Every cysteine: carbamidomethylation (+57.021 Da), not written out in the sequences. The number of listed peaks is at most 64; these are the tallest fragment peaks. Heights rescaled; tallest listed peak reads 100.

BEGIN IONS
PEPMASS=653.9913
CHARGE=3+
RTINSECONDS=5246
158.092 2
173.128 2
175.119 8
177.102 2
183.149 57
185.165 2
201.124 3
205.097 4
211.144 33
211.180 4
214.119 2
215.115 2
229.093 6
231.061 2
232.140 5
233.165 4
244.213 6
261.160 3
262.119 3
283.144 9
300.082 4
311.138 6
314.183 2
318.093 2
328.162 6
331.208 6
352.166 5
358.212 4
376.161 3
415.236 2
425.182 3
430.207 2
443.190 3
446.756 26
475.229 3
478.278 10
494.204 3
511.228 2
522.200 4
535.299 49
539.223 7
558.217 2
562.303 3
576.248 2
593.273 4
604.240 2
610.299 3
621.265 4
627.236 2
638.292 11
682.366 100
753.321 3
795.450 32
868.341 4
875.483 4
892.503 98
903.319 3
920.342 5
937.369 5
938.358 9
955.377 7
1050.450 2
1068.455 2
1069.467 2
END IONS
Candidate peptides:
1. YFNNVDDSIPLFGFVGR	firm, 99%
Chemical formula: C92H130N22O26; Theoretical neutral mass: 1958.9527 Da; Residues the ladder does not order: Y1-F2
Interpreted peaks:
  158.09 y1-NH3
  173.13 int SI-CO
  175.12 y1
  177.10 int FG-CO
  183.15 int IP-CO
  201.12 int SI
  205.10 int FG
  211.14 int IP
  214.12 int NV
  215.12 y2-NH3
  229.09 int NN
  231.06 int DD
  232.14 y2
  233.17 int LF-CO
  261.16 int LF
  262.12 int FN
  283.14 a2
  300.08 int DDS-H2O
  311.14 b2
  314.18 y3-NH3
  318.09 int DDS
  328.16 int NNV
  331.21 y3
  352.17 int FGF
  358.21 int PLF
  376.16 int FNN
  415.24 int PLFG
  425.18 b3
  443.19 int NNVD
  446.76 y8^2
  475.23 int FNNV
  478.28 y4
  511.23 a4
  522.20 b4-NH3
  535.30 y5
  539.22 b4
  562.30 int PLFGF
  610.30 a5
  621.27 b5-NH3
  638.29 b5
  682.37 y6
  753.32 b6
  795.45 y7
  868.34 b7
  875.48 y8-NH3
  892.50 y8
  937.37 b8-H2O
  938.36 b8-NH3
  955.38 b8
  1050.45 b9-H2O
  1068.46 b9
  1069.47 b9 13C

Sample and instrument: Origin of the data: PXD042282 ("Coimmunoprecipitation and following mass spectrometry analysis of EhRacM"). The sample was obtained from Entamoeba histolytica HM-1:IMSS. Recorded for this sample: strain: HM-1:IMSS; material: trophozoites; genotype: empty vector (pEhEx-HA mock); treatment: DSP crosslinking; medium: BIS medium; extract: anti-HA co-immunoprecipitation eluate. enzyme=trypsin. Which instrument? Orbitrap Fusion Lumos.